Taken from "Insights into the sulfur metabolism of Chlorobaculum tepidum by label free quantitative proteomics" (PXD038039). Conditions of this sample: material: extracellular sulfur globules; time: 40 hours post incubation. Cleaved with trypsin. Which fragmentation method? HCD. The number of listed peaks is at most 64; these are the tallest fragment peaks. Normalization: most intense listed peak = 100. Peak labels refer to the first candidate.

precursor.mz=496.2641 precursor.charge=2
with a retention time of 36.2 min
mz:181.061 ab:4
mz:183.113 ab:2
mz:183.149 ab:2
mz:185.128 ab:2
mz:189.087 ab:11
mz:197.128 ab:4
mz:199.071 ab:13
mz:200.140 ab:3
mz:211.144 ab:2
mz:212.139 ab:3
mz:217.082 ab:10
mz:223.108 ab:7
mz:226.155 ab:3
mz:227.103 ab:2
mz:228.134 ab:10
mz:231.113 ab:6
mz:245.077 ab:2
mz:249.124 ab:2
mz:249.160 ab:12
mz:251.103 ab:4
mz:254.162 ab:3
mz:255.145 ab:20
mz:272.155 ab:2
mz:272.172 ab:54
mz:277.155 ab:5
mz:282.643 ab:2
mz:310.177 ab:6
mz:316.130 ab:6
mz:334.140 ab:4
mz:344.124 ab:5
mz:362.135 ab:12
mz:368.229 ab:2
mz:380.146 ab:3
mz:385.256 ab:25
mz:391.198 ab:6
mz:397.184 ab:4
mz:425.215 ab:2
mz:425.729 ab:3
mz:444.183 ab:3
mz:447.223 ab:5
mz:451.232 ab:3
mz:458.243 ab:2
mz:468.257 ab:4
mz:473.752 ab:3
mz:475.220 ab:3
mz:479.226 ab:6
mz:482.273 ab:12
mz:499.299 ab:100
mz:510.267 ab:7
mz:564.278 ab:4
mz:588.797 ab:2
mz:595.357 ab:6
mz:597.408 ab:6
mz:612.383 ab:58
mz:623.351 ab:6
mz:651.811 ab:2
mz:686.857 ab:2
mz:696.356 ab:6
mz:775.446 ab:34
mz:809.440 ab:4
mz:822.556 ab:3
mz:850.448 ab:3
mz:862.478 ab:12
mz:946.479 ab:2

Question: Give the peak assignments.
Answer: 272.172 (y2+) | 385.256 (y3+) | 499.299 (y4+) | 612.383 (y5+) | 775.446 (y6+) | 862.478 (y7+) | 217.082 (b2+) | 380.146 (b3+) | 254.162 (y2-H2O+) | 255.145 (y2-NH3+) | 368.229 (y3-NH3+) | 482.273 (y4-NH3+) | 595.357 (y5-NH3+) | 199.071 (b2-H2O+) | 362.135 (b3-H2O+) | 475.220 (b4-H2O+) | 189.087 (a2+) | 183.149 (int IP-CO) | 200.140 (int LN-CO) | 211.144 (int IP) | 223.108 (int SY-CO) | 228.134 (int LN) | 249.160 (int YL-CO) | 251.103 (int SY) | 277.155 (int YL) | 391.198 (int YLN)

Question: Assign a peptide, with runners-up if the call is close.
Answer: ESYLNIPR (near certain, 99%)

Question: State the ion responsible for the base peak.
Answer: Identity of m/z 499.299: y4+ - the last 4 residues (NIPR), charge 1+.

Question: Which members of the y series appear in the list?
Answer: y2, y3, y4, y5, y6 and y7.

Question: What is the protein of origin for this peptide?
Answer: Biotin carboxylase (accC, Q8KG13), residues 58 to 65.